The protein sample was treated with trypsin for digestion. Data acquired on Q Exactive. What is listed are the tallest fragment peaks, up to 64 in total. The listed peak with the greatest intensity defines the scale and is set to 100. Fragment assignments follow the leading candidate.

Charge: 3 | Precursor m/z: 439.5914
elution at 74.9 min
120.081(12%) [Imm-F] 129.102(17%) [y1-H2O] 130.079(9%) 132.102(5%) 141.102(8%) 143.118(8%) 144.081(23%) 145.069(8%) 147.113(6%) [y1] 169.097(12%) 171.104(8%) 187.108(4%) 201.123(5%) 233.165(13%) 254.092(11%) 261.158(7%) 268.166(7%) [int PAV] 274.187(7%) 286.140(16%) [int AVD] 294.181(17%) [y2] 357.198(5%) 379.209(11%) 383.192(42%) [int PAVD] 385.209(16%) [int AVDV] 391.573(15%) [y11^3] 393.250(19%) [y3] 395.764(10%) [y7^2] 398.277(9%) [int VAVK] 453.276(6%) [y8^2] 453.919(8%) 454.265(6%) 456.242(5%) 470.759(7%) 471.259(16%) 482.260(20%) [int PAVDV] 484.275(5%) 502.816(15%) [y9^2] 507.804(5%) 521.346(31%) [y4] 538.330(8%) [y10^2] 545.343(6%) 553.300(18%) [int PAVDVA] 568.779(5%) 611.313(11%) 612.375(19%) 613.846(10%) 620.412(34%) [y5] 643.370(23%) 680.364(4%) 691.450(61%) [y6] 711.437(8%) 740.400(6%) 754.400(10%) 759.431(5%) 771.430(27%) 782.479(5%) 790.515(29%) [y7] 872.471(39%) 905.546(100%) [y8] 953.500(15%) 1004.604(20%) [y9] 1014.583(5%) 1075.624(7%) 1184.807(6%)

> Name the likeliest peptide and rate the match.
{"GSPAVDVAVKVFK": "99%"}